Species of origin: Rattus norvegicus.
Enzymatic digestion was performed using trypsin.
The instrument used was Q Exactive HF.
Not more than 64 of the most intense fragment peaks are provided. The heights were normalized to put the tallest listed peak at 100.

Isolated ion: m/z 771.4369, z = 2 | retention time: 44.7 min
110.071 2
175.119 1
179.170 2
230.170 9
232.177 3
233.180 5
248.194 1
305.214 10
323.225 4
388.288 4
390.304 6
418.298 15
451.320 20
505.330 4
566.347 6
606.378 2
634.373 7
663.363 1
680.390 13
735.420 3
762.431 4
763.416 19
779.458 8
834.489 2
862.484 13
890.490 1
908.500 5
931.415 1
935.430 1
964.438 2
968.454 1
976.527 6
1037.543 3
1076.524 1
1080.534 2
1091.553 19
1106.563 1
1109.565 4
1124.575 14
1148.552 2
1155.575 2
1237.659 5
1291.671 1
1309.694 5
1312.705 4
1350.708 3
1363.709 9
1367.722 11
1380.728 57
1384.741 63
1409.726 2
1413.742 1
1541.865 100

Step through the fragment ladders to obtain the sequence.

Precursor neutral mass is 1540.859 Da (m/z 771.4369, charge state 2+).

For the y series, read from the C-terminus and start from water plus a proton (19.018):
y1 451.320: +432.302 = K(+304.21)
y2 566.347: +115.027 = D
y3 680.390: +114.043 = N
y4 779.458: +99.068 = V
y5 908.500: +129.042 = E
y6 1037.543: +129.043 = E
y7 1124.575: +87.032 = S
Delta (MH+ - last y): 417.29 = L/I with the terminal +304.21

b ions read from the N-terminal end; the starting point is a proton (1.007):
b1 418.298: +417.291 = L/I with the terminal +304.21
b2 505.330: +87.032 = S
b3 634.373: +129.043 = E
b4 763.416: +129.043 = E
b5 862.484: +99.068 = V
b6 976.527: +114.043 = N
b7 1091.553: +115.026 = D
End of the b ladder to MH+ - H2O: 432.30 = K(+304.21)

Match = (+304.21)-LSEEVNDK(+304.21), mass (calc.) = 1540.859 Da. The steps do not tell L from I, so the letters chosen there are not shown by the ladders.

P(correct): 0.99
Ions assigned: 305.214 intact tag | 390.304 a1 | 418.298 b1 | 451.320 y1 | 505.330 b2 | 566.347 y2 | 606.378 a3 | 634.373 b3 | 663.363 y3-NH3 | 680.390 y3 | 735.420 a4 | 762.431 precursor-H2O++ | 763.416 b4 | 779.458 y4 | 834.489 a5 | 862.484 b5 | 890.490 y5-H2O | 908.500 y5 | 976.527 b6 | 1037.543 y6 | 1091.553 b7 | 1106.563 y7-H2O | 1124.575 y7 | 1541.865 precursor